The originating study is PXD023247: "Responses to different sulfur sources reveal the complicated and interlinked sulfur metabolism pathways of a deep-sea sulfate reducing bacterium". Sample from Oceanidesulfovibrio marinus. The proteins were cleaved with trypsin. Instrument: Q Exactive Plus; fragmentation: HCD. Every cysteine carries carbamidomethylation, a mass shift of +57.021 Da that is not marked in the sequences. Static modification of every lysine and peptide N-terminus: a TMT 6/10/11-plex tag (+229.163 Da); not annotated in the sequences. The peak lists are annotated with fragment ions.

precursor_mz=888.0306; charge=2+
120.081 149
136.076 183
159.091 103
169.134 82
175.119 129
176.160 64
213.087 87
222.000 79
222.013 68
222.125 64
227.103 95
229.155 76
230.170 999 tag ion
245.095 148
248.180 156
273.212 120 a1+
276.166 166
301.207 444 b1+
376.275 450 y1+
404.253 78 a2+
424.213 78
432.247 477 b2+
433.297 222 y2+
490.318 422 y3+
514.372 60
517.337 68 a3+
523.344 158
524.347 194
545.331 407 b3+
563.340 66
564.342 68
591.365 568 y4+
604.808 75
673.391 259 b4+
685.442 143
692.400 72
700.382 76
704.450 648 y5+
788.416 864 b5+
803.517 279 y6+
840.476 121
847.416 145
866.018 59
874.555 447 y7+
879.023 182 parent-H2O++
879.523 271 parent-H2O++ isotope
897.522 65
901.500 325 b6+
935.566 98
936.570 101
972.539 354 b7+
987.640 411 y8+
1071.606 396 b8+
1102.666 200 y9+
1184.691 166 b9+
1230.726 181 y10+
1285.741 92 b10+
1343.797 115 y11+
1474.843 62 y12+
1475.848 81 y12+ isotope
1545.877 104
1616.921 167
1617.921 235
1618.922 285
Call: AMLQDIAVLTGGK, confident
Modifications: only the fixed ones | Molecular formula: C73[13C]8H141N17[15N]2O22S | Monoisotopic mass: 1774.0428 Da | Precursor mass error: +2.1 ppm | Explained intensity: 70% | Cleavages seen: 12 of 12 | Source protein: Chaperonin GroEL (groL, A0A6P1ZMB9) | Taxon: Oceanidesulfovibrio marinus | Residues whose order the peaks leave open: none